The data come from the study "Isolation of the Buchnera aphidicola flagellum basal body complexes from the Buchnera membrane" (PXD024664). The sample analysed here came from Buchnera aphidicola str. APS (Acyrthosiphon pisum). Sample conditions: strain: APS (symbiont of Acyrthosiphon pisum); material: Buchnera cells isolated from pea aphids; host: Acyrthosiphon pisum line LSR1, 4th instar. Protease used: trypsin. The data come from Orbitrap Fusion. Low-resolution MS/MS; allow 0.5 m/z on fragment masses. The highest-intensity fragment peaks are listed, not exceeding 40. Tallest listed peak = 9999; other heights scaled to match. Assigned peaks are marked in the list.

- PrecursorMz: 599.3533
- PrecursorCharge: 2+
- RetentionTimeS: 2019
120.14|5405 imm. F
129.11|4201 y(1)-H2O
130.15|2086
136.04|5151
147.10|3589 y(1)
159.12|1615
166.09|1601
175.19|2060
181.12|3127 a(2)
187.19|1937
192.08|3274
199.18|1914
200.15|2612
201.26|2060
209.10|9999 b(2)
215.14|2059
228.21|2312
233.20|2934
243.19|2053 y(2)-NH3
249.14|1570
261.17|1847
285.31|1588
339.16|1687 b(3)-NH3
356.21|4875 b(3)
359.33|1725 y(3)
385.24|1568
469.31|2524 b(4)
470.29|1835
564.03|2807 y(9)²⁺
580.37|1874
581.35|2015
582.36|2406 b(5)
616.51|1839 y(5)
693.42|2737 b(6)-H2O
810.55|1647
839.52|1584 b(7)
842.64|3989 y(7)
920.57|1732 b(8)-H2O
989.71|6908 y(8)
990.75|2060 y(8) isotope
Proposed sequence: AHFLIEQVLK - 99%
Mods: none
Formula: C57H92N14O14
Precursor mass error: +0.3 ppm
Bond coverage: 7 of 9
Protein: Pyruvate dehydrogenase E1 component (aceE, P57301)